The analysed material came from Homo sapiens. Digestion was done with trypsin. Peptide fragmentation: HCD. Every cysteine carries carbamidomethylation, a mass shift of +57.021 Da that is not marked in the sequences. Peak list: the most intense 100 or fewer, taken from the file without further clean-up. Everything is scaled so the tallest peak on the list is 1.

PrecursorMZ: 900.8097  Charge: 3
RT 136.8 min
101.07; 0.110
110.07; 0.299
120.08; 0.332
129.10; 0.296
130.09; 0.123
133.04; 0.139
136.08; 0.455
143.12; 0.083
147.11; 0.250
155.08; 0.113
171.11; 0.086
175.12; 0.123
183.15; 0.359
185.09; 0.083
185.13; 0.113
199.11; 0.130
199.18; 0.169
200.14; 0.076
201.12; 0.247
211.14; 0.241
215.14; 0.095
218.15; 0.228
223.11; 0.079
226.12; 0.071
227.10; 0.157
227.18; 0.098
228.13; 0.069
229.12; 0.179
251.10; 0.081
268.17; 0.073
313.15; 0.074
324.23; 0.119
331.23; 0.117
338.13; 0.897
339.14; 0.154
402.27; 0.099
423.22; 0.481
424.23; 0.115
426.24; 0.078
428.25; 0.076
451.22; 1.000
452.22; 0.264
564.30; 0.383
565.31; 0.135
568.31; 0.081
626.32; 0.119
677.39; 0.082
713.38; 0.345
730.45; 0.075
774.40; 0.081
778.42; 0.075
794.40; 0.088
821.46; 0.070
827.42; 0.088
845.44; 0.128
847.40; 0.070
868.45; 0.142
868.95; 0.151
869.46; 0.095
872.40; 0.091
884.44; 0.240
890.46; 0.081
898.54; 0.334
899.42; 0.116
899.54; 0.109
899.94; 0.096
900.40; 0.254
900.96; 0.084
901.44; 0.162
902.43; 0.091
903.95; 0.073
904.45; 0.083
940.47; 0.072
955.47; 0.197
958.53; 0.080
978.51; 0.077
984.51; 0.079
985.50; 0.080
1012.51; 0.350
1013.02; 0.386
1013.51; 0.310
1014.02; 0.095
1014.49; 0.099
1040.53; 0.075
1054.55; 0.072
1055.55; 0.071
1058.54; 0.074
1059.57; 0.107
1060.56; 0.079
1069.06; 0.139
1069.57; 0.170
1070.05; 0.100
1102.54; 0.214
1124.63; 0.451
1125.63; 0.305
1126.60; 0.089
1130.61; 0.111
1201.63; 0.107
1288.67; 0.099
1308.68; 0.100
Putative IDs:
* (pyro)-QEPLLIGSTKSNMGHPEPASGLAALAK (confident)
PTMs: cyclisation to pyroglutamate on the N-terminus
Elemental formula: C118H194N32O38S
Calculated mass: 2699.3953 Da
Mass error: +4.4 ppm
Intensity explained: 48%
Backbone bonds with an ion: 12 of 26
Organism: Homo sapiens
Neutral mass: 2699.407 Da
Explained peaks:
101.07 → Imm-Q
110.07 → Imm-H
129.10 → y1-18
130.09 → y1-17
147.11 → y1
200.14 → y2-18
201.12 → y2-17
218.15 → y2
313.15 → internal PASG
324.23 → internal PLL
331.23 → y3
338.13 → b3
339.14 → b3 iso1
402.27 → y4
423.22 → a4
424.23 → a4 iso1
426.24 → internal PASGL
451.22 → b4
452.22 → b4 iso1
564.30 → b5
565.31 → b5 iso1
626.32 → b12^2
677.39 → b6
730.45 → y8
898.54 → y10
899.54 → y10 iso1
1012.51 → y21^2
1013.02 → y21^2 iso1
1069.06 → y22^2
1069.57 → y22^2 iso1
1124.63 → y12
1125.63 → y12 iso1